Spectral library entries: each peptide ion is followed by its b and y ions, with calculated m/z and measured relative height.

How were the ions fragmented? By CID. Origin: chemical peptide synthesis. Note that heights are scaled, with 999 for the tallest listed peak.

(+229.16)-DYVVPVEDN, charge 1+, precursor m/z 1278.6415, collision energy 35
[508.260, 410] [b2]
[573.251, 100] [y5]
[607.329, 869] [b3]
[672.320, 40] [y6]
[706.397, 999] [b4]
[803.450, 70] [b5]
[902.518, 210] [b6]
[934.452, 20] [y8]
[1031.561, 230] [b7]
[1146.588, 589] [b8]

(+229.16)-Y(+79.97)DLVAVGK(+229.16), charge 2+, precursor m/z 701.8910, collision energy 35
[376.276, 100] [y1]
[433.297, 649] [y2]
[473.200, 80] [b1]
[532.366, 310] [y3]
[588.227, 999] [b2]
[603.403, 569] [y4]
[800.379, 490] [b4]
[815.555, 599] [y6]
[871.416, 370] [b5]
[930.582, 90] [y7]
[970.485, 380] [b6]
[1027.506, 70] [b7]

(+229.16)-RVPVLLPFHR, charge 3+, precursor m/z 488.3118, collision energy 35
[175.119, 337] [y1]
[193.639, 100] [b1 2+]
[230.127, 137] [y3 2+]
[243.174, 75] [b2 2+]
[278.653, 250] [y4 2+]
[291.700, 37] [b3 2+]
[312.178, 75] [y2]
[335.195, 37] [y5 2+]
[341.234, 150] [b4 2+]
[386.271, 37] [b1]
[391.737, 12] [y6 2+]
[397.776, 575] [b5 2+]
[441.271, 50] [y7 2+]
[454.318, 961] [b6 2+]
[459.246, 237] [y3]
[502.845, 137] [b7 2+]
[539.332, 37] [y9 2+]
[556.299, 999] [y4]
[576.379, 537] [b8 2+]
[644.908, 687] [b9 2+]
[669.383, 200] [y5]
[681.461, 62] [b4]
[782.467, 137] [y6]
[794.545, 162] [b5]
[907.629, 150] [b6]
[978.588, 50] [y8]
[1151.750, 100] [b8]

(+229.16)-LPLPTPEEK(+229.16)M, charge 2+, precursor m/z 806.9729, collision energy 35
[343.254, 490] [b1]
[431.731, 120] [y5 2+]
[440.307, 50] [b2]
[482.255, 10] [y6 2+]
[507.316, 130] [y2]
[530.781, 100] [y7 2+]
[553.391, 240] [b3]
[587.323, 20] [y8 2+]
[635.849, 50] [y9 2+]
[636.359, 130] [y3]
[732.447, 170] [b9 2+]
[751.492, 90] [b5]
[765.401, 20] [y4]
[862.454, 270] [y5]
[963.502, 30] [y6]
[977.587, 40] [b7]
[1060.555, 480] [y7]
[1106.630, 80] [b8]
[1173.639, 30] [y8]
[1270.691, 999] [y9]

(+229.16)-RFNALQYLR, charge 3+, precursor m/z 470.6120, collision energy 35
[175.119, 170] [y1]
[193.639, 30] [b1 2+]
[288.203, 40] [y2]
[324.195, 80] [b3 2+]
[346.708, 20] [y5 2+]
[359.714, 90] [b4 2+]
[386.271, 20] [b1]
[416.256, 130] [b5 2+]
[451.266, 210] [y3]
[480.285, 529] [b6 2+]
[561.817, 999] [b7 2+]
[579.325, 400] [y4]
[618.359, 260] [b8 2+]
[647.383, 10] [b3]
[692.409, 130] [y5]
[718.420, 20] [b4]
[763.446, 40] [y6]
[831.504, 40] [b5]
[877.489, 20] [y7]
[959.562, 50] [b6]
[1024.557, 20] [y8]
[1122.626, 30] [b7]

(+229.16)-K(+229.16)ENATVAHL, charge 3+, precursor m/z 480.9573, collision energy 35
[269.161, 40] [y2]
[340.198, 20] [y3]
[358.739, 30] [b2 2+]
[415.760, 20] [b3 2+]
[427.722, 150] [y8 2+]
[439.266, 10] [y4]
[451.279, 30] [b4 2+]
[501.803, 50] [b5 2+]
[551.337, 210] [b6 2+]
[587.428, 999] [b1]
[655.385, 90] [b8 2+]

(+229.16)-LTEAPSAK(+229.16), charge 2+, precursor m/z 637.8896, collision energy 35
[316.202, 30] [y4 2+]
[343.254, 310] [b1]
[376.276, 200] [y1]
[416.242, 30] [y6 2+]
[444.302, 170] [b2]
[447.313, 130] [y2]
[534.345, 80] [y3]
[573.345, 999] [b3]
[631.398, 689] [y4]
[644.382, 340] [b4]
[702.435, 599] [y5]
[741.434, 20] [b5]
[828.466, 60] [b6]
[831.477, 200] [y6]
[899.504, 80] [b7]
[932.525, 539] [y7]

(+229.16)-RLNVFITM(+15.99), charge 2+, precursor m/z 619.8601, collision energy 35
[267.101, 230] [y2]
[356.737, 50] [b4 2+]
[380.185, 40] [y3]
[386.271, 40] [b1]
[430.271, 360] [b5 2+]
[486.813, 699] [b6 2+]
[499.355, 30] [b2]
[527.253, 60] [y4]
[537.337, 999] [b7 2+]
[613.398, 60] [b3]
[712.467, 130] [b4]
[859.535, 270] [b5]
[972.619, 569] [b6]
[1073.667, 160] [b7]

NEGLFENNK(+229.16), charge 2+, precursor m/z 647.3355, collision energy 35
[244.093, 190] [b2]
[301.114, 400] [b3]
[367.206, 30] [y4 2+]
[376.276, 380] [y1]
[414.198, 230] [b4]
[440.740, 110] [y5 2+]
[490.319, 310] [y2]
[497.282, 80] [y6 2+]
[525.793, 420] [y7 2+]
[561.267, 190] [b5]
[590.314, 160] [y8 2+]
[604.362, 659] [y3]
[690.309, 130] [b6]
[733.404, 649] [y4]
[804.352, 80] [b7]
[880.473, 999] [y5]
[918.395, 110] [b8]
[993.557, 70] [y6]
[1050.578, 190] [y7]

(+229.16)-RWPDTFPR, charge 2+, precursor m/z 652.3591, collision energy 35
[272.172, 20] [y2]
[386.271, 70] [b1]
[392.719, 40] [b4 2+]
[419.240, 10] [y3]
[516.777, 20] [b6 2+]
[520.288, 999] [y4]
[565.303, 30] [b7 2+]
[572.351, 30] [b2]
[635.315, 50] [y5]
[732.367, 50] [y6]
[784.430, 789] [b4]
[918.447, 90] [y7]
[1032.546, 30] [b6]
[1129.599, 20] [b7]

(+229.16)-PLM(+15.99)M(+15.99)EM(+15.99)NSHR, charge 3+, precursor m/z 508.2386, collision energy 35
[175.119, 333] [y1]
[330.648, 333] [y5 2+]
[399.210, 666] [y3]
[440.307, 666] [b2]
[587.342, 999] [b3]
[660.288, 666] [y5]
[674.798, 333] [b9 2+]